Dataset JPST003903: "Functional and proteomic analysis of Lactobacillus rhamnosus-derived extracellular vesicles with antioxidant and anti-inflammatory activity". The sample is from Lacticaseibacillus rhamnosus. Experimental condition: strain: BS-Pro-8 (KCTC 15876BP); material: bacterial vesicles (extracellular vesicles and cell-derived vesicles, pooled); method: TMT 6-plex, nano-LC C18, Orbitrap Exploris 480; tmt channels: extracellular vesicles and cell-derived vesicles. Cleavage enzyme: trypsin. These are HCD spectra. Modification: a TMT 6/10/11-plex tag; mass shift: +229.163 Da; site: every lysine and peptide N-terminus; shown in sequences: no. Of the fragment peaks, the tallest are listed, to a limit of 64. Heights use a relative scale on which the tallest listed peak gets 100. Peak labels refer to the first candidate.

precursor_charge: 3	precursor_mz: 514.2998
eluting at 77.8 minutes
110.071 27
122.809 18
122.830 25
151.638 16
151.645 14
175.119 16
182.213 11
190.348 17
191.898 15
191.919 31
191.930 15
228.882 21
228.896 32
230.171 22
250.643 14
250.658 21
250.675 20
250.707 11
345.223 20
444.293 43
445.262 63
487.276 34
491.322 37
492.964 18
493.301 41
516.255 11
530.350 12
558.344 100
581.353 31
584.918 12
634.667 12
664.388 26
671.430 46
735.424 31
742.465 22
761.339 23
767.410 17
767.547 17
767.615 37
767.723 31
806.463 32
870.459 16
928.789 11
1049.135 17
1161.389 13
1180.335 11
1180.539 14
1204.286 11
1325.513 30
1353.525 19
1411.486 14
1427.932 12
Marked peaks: 110.071 = Imm-H; 175.119 = y1; 230.171 = whole tag; 345.223 = y3; 444.293 = y4; 445.262 = b3; 492.964 = precursor-CH4SO 3+; 530.350 = a4; 558.344 = b4; 581.353 = y5; 664.388 = y6-CH4SO; 671.430 = b5; 735.424 = y7-CH4SO; 742.465 = b6; 806.463 = y8-CH4SO; 870.459 = y8
Top hit: SGAILAAM(+15.99)HVGLR (99%)
Modified residues: oxidation on M8
Formula: C64[13C]4H118N19[15N]O18S
Mass error: +1.1 ppm
Intensity explained: 43%
Cleavages seen: 8 of 12
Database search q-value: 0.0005
Protein's organism: Lacticaseibacillus rhamnosus